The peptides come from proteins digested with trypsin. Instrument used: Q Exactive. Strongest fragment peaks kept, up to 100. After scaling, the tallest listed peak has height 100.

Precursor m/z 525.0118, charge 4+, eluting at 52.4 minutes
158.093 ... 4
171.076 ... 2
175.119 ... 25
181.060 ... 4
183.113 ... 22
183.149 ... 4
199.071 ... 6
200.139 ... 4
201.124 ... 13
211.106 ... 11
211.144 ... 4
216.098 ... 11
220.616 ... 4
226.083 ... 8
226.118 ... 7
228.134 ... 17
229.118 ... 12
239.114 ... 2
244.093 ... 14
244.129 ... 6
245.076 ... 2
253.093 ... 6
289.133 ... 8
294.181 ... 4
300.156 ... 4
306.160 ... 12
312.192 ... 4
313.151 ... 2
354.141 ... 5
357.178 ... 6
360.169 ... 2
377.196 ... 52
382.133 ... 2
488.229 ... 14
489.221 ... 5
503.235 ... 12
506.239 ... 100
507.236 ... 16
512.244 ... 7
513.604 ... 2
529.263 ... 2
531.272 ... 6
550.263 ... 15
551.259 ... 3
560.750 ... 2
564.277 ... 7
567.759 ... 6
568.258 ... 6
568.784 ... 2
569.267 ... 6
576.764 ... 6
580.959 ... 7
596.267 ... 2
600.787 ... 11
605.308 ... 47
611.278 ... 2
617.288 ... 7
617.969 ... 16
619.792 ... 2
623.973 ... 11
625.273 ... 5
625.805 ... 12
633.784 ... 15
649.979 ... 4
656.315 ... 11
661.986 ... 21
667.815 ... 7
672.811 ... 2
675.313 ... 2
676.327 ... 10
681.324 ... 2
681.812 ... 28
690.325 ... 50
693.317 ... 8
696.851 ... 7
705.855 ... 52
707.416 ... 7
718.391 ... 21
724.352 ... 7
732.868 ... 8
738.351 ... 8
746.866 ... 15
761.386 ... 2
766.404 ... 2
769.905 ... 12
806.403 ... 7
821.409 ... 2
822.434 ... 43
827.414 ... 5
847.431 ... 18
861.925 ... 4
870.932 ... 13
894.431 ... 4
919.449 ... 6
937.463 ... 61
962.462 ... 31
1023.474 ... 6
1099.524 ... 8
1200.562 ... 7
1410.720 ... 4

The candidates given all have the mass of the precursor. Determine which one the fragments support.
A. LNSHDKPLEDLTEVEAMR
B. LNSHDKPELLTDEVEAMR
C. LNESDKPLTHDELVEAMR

Option C.

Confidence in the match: 0.99
Marked peaks: 158.093 (y1-NH3), 175.119 (y1), 183.149 (internal-PL-CO), 200.139 (a2), 201.124 (internal-VE-CO), 211.106 (b2-NH3), 211.144 (internal-PL), 216.098 (internal-NE-CO), 226.083 (internal-NE-H2O), 228.134 (b2), 229.118 (internal-VE), 239.114 (internal-TH), 244.093 (internal-NE), 244.129 (internal-DK), 245.076 (internal-DE), 253.093 (internal-HD), 289.133 (y2-NH3), 294.181 (internal-PLT-H2O), 300.156 (internal-VEA), 306.160 (y2), 312.192 (internal-PLT), 354.141 (internal-THD), 357.178 (b3), 360.169 (y3-NH3), 377.196 (y3), 382.133 (internal-HDE), 488.229 (y4-H2O), 506.239 (y4), 513.604 (y13 3+), 531.272 (b14 3+), 550.263 (y9 2+), 564.277 (internal-PLTHD), 580.959 (y15 3+), 600.787 (y10 2+), 605.308 (y5), 617.288 (b11-NH3 2+), 623.973 (y16 3+), 625.805 (b11 2+), 661.986 (y17 3+), 681.324 (b12-H2O 2+), 681.812 (b12-NH3 2+), 690.325 (b12 2+), 693.317 (internal-PLTHDE), 696.851 (y12-H2O 2+), 705.855 (y12 2+), 718.391 (y6), 738.351 (b13-NH3 2+), 746.866 (b13 2+), 761.386 (y13-NH3 2+), 769.905 (y13 2+), 827.414 (y14 2+), 847.431 (y7), 861.925 (y15-H2O 2+), 870.932 (y15 2+), 962.462 (y8), 1099.524 (y9), 1200.562 (y10)